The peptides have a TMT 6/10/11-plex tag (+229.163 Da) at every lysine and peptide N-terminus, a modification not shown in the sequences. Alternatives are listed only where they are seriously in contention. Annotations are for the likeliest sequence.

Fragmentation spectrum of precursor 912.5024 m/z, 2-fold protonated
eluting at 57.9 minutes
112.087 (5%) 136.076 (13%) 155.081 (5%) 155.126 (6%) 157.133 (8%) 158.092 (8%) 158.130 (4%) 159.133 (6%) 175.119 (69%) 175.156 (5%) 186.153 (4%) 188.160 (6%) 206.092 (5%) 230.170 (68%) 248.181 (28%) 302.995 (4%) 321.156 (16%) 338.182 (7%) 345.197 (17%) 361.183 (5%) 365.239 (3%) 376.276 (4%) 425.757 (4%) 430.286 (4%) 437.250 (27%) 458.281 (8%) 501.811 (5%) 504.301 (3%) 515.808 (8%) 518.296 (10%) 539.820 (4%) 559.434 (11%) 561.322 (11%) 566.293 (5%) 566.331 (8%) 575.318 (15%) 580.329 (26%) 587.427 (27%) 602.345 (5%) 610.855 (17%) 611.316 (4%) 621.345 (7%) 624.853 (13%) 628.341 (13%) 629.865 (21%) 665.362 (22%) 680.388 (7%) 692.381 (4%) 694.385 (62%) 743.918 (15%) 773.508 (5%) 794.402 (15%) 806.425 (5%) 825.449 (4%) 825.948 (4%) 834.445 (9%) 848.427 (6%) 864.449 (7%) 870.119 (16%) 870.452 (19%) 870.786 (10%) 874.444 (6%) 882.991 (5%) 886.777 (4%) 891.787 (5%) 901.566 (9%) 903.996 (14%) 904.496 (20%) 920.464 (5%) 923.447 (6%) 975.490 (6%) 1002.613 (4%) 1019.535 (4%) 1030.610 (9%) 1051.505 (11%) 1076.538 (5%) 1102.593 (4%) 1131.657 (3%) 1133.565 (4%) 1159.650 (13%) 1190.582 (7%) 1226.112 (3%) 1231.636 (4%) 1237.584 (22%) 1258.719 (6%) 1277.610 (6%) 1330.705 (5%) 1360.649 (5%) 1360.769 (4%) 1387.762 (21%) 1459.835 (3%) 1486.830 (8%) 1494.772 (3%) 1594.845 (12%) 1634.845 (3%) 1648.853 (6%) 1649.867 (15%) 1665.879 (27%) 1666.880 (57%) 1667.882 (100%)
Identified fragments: {"imm R-NH3": 112.087, "imm Y": 136.076, "y1-NH3": 158.092, "y1": 175.119, "tag ion": 230.170, "y2-NH3": 321.156, "y2": 338.182, "y3": 437.250, "a1": 559.434, "y4": 566.293, "b5 2+": 580.329, "b1": 587.427, "b6-NH3 2+": 621.345, "b6 2+": 629.865, "y5": 665.362, "b7 2+": 694.385, "b8 2+": 743.918, "b2": 773.508, "y6": 794.402, "b9 2+": 825.449, "b9 2+ isotope": 825.948, "b3": 901.566, "precursor-NH3 2+": 903.996, "precursor-NH3 2+ isotope": 904.496, "y7": 923.447, "a4": 1002.613, "b4": 1030.610, "y8": 1051.505, "a5": 1131.657, "b5": 1159.650, "y9": 1237.584, "b6": 1258.719, "b7": 1387.762, "b8": 1486.830}
ID: KWQEEVEVYR, 99%
Formula: C78[13C]8H132N18[15N]2O23
Monoisotopic mass: 1822.9983 Da
Intensity explained: 48%
From protein: Apolipoprotein A-I (APOA1, A0A9L0RR06)

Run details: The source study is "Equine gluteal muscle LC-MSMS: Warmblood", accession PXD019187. This one is from Equus caballus. The study asks which molecular changes drive myofibrillar myopathy (MFM) in Warmblood horses. Gluteus medius biopsies from 5 MFM and 4 control Warmblood horses were profiled by TMT10 quantitative proteomics alongside a separate mRNA-seq dataset. Sample conditions: strain: Warmblood; material: gluteus medius muscle; mixed groups: myofibrillar myopathy and control horses in one TMT10 set; extract: RIPA buffer protein extract, tryptic peptides. The proteins underwent trypsin digestion. Mass spectrometer: Q Exactive HF.